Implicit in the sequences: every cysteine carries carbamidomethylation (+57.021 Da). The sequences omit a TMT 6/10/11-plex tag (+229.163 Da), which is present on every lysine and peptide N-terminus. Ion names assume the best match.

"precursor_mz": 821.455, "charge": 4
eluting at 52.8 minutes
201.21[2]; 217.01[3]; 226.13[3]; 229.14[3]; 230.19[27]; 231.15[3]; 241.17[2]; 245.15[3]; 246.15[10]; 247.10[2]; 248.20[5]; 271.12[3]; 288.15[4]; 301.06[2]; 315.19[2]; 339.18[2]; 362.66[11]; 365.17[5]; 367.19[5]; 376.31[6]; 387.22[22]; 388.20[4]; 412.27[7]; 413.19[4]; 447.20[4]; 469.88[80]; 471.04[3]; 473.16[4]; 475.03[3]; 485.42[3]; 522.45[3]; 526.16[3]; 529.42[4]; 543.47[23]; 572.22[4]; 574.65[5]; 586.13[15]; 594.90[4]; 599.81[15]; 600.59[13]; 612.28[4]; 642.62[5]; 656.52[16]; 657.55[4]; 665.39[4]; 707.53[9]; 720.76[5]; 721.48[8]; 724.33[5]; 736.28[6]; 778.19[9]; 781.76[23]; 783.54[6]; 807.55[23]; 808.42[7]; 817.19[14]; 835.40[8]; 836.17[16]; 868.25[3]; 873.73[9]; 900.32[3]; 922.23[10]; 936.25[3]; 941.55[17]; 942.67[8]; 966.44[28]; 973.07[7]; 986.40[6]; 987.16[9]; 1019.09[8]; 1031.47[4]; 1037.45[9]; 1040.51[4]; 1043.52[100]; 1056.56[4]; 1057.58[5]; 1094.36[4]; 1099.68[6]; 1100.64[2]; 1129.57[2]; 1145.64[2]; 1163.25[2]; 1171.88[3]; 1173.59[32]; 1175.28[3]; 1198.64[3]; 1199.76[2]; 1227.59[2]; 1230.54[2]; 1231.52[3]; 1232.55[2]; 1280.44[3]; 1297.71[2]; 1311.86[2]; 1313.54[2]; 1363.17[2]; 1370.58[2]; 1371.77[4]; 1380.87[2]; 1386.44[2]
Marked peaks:
1043.52: y15++
469.88: b4++
1173.59: y17++
966.44: b18+++
807.55: y11++
781.76: b14+++
543.47: b5++
387.22: y3
941.55: y7
656.52: b7++
599.81: b6++
817.19: prec-H2O++++
362.66: b2++
922.23: y13++
778.19: b9++ or y6
873.73: b16+++
707.53: y9++ or b2-NH3
835.40: b10++
942.67: y7 iso1
1099.68: y16++
367.19: b1
724.33: b2
665.39: y5
1056.56: y8
388.20: y3 iso1
288.15: y2
1198.64: b6
339.18: a1
1311.86: b7
1199.76: b6 iso1
1230.54: y18++
Call: HKVDFLIENDAEKDYLYDVLR [0.99]
PTMs: only the fixed ones
Molecular formula: C142[13C]12H239N32[15N]3O43
Explained intensity: 61%
Backbone bonds with an ion: 14 of 20
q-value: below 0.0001
Order taken from the database: N9-D10, A11-K13, Y15-L16, Y17-D18, L20-R21

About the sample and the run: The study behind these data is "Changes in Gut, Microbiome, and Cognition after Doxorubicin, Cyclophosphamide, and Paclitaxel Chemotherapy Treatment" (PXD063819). Sample species: Mus musculus. The enzyme used for digestion was trypsin. The mass spectrometer was Orbitrap Eclipse. Fragment tolerance: 0.5 m/z.